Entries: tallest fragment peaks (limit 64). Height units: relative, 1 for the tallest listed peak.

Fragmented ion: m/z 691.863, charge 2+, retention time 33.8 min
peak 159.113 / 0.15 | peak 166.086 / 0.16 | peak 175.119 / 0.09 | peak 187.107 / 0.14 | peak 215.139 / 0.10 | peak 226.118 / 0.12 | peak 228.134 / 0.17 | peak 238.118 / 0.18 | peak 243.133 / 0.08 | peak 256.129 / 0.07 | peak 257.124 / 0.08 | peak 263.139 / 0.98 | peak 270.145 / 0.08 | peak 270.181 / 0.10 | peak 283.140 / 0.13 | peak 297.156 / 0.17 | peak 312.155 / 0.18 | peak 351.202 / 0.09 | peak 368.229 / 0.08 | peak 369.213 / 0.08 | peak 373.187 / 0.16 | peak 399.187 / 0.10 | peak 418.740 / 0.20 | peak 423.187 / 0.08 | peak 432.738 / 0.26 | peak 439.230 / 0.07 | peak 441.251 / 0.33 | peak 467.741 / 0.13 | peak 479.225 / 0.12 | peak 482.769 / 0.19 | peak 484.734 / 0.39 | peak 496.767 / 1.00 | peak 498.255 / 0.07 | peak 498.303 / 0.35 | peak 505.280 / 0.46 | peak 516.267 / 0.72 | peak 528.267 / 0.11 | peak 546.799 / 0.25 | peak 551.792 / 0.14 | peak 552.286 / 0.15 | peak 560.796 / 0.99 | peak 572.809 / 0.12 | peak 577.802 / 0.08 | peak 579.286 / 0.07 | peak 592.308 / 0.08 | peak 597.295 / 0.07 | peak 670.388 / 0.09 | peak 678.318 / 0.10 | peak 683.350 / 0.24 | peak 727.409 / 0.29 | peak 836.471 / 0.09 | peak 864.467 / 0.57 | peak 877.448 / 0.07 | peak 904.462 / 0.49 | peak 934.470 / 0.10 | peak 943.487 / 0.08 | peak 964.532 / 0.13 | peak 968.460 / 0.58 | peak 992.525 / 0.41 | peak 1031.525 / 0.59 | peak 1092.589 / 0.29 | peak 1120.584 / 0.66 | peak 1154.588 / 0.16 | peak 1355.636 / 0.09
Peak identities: 166.086 (y1 +F), 263.139 (y2 +P), 498.303 (b4), 670.388 (b6 +TA), 727.409 (b7 +G), 864.467 (b8 +H), 432.738 (b8²⁺), 992.525 (b9 +Q), 496.767 (b9²⁺), 1120.584 (b10 +Q), 560.796 (b10²⁺), 373.187 (y3-H2O), 551.792 (b10-H2O²⁺), 552.286 (b10-NH3²⁺), 836.471 (a8), 964.532 (a9), 1092.589 (a10), 683.350 (prec-NH3²⁺), 226.118 (int. QP), 257.124 (int. QQ)
Ranking: {"RLLDTAGHQQPF": "confident, 99%"}
Share of listed intensity explained: 48%
Backbone bonds with an ion: 7 of 11
Organism: Homo sapiens
Observed mass: 1381.711 Da

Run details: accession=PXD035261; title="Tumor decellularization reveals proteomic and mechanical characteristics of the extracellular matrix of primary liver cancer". The sample derives from Homo sapiens. Digestion enzyme: trypsin. Instrument: Orbitrap Fusion Lumos (fragmentation by HCD).